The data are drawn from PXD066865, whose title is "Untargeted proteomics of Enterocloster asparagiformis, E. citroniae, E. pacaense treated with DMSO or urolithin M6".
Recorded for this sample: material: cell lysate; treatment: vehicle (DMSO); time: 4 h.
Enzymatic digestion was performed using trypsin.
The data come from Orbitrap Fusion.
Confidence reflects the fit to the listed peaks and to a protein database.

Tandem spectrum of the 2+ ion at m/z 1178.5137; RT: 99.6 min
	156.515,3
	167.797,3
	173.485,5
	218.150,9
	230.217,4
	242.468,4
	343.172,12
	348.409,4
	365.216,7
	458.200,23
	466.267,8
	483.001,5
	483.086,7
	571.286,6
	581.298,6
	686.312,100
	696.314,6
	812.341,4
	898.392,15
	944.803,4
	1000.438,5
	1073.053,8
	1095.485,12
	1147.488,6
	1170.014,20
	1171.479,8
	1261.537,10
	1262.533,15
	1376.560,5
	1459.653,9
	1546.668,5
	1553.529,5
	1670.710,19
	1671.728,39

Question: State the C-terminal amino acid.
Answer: K (lysine).

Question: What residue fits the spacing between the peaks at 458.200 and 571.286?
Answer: Observed difference: 113.086. Matching residue: leucine or isoleucine (L/I). Residue mass: 113.084.

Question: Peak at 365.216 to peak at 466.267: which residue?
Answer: Gap: 101.051 | Match: threonine (T) | Residue mass: 101.048

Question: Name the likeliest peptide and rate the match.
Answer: RADDIDPDTFDNGIDDDTFAK
Est. probability: 99%
Close rivals: nothing close

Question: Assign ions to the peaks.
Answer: y2 = 218.150, y3 = 365.216, y4 = 466.267, y5 = 581.298, y6 = 696.314, y10 = 1095.485, y15 = 1670.710, b3 = 343.172, b4 = 458.200, b5 = 571.286, b6 = 686.312, b8 = 898.392, b11 = 1261.537, prec-NH3++ = 1170.014

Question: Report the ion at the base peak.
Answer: m/z 686.312 is assigned as b6, that is, the first 6 residues (RADDID), charge 1+.

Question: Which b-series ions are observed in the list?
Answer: b3, b4, b5, b6, b8 and b11.

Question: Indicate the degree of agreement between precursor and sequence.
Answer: Expected m/z 1178.5142; deviation -0.4 ppm.

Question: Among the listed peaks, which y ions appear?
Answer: y2, y3, y4, y5, y6, y10 and y15.